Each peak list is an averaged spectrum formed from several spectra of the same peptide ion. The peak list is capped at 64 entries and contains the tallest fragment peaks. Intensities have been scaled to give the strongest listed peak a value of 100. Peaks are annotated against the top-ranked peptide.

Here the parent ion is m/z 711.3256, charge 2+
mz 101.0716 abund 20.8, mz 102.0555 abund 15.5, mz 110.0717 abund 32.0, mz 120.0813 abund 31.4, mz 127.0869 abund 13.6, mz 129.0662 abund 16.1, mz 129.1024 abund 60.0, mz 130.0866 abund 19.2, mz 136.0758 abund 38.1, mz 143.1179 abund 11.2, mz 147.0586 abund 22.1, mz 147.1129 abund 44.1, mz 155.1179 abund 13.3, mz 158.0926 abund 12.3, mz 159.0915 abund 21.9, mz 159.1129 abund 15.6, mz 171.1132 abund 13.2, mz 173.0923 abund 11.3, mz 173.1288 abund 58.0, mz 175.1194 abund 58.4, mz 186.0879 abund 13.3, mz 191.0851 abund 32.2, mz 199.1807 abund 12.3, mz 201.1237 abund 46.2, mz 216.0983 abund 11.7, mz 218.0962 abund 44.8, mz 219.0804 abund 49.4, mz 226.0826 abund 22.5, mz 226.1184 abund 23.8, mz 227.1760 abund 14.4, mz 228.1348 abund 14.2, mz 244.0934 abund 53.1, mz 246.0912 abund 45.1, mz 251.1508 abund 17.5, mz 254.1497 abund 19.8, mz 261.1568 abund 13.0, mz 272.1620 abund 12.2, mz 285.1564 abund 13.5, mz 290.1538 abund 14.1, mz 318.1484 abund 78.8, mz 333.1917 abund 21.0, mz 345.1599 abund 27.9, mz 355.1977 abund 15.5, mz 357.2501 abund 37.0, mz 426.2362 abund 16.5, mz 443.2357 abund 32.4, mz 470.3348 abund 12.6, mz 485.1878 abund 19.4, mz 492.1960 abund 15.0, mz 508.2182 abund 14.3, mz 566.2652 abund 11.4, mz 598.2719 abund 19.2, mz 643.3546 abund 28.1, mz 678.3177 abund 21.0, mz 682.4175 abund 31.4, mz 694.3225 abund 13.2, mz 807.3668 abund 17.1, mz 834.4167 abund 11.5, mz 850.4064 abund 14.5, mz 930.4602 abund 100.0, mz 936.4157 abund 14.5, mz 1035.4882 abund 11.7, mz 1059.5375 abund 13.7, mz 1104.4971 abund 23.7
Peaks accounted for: y1+ (147.11), y2+ (333.19), y7+ (930.46), y8+ (1104.50), b2+ (219.08), b3+ (318.15), b4+ (492.20), y1-H2O+ (129.10), y1-NH3+ (130.09), b3-CH4SO+ (254.15), a2+ (191.09), a3+ (290.15), int. AVM(+43.01) (345.16), int. PEEE (485.19), int. PEEEL (598.27), E immonium (102.06), W immonium (159.09)
What it could be:
#1 M(+15.99)AVM(+43.01)PEEELWK (0.99)
Theoretical neutral mass: 1420.6367 Da; Intensity explained: 36%; Backbone bonds with an ion: 5 of 10; Organism: Escherichia coli

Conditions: The sample material stems from Escherichia coli. Precursor fragmentation: HCD.